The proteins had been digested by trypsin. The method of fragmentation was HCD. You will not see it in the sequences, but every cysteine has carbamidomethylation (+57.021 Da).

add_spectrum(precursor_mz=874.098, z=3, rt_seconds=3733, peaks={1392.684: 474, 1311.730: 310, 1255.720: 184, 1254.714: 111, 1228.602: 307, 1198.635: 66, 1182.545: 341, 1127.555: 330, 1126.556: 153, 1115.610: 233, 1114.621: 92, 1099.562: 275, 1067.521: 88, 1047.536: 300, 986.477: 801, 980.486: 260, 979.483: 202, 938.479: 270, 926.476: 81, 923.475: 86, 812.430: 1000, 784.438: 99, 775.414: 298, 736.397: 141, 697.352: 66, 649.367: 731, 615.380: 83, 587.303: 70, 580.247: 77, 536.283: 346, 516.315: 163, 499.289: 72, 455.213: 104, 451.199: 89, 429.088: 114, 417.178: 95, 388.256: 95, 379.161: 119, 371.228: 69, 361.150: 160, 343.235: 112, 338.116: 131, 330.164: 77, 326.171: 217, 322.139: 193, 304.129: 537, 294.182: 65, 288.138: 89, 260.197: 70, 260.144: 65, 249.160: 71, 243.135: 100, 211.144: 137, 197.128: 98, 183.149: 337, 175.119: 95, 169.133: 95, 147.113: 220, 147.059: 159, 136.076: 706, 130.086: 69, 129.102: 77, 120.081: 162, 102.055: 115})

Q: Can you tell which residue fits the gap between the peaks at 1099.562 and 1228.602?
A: Delta = 129.040; match: glutamate (E) (residue mass 129.043).

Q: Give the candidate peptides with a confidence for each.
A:
- (carb)-HGLEVIYMIEPIDEYCVQQLK, 99%

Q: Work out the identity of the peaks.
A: b8 = 986.477, immonium Y = 136.076, y11 = 1392.684, y9 = 1182.545, b10 = 1228.602, y6 = 775.414, b9 = 1099.562, y7 = 938.479, y1 = 147.113, int(PID) = 326.171, y4 = 516.315, y18-H2O 2+ = 1126.556, immonium E = 102.055, int(EPID) = 455.213, y3 = 388.256, y8 = 1067.521, y5 = 615.380, y1-H2O = 129.102, y4-NH3 = 499.289, y2 = 260.197, y1-NH3 = 130.086, y3-NH3 = 371.228

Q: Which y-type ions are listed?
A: y1, y2, y3, y4, y5, y6, y7, y8, y9 and y11.

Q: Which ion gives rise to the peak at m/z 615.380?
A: m/z 615.380: y5, the last 5 residues (VQQLK), charge 1+.